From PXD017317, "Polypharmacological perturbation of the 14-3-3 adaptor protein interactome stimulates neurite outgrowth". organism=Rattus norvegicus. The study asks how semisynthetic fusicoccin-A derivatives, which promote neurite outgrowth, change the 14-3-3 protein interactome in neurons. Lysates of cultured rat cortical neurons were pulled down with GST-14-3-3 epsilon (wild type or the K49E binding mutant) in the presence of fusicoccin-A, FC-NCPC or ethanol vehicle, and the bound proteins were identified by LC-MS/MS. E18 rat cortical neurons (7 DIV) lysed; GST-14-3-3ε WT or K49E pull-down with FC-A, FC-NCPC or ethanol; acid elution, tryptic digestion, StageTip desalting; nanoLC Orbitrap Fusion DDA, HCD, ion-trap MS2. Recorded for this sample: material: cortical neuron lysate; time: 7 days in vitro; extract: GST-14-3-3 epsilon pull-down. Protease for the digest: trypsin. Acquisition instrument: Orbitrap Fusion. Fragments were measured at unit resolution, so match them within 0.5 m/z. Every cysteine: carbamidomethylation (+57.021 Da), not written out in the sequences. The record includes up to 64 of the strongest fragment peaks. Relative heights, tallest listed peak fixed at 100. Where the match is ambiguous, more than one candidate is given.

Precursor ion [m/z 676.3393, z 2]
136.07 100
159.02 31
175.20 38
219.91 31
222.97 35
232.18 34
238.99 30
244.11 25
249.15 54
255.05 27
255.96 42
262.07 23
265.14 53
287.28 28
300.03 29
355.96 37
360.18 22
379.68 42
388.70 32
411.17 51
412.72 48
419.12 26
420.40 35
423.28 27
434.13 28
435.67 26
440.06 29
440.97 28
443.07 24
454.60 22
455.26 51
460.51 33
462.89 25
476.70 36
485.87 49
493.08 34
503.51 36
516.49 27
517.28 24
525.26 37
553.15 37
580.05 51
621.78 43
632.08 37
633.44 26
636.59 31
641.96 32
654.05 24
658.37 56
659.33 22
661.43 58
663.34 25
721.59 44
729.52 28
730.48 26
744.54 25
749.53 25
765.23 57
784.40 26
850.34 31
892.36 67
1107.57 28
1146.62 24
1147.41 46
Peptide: STDRYAALQNGR (confidence 99%)
Mods: none; Molecular formula: C55H90N20O20; Monoisotopic mass: 1350.6640 Da; Mass error: +0.0 ppm; Cleavages seen: 6 of 11; Species: Rattus norvegicus; Order not fixed by the main ion series: S1-R4, L8-N10
Fragment assignments: imm(Y) at 136.07, y1 at 175.20, y2 at 232.18, b4-NH3 at 443.07, y6 at 658.37, y6 iso1 at 659.33, y7 at 729.52, b7 at 765.23, y8 at 892.36, y10-NH3 at 1146.62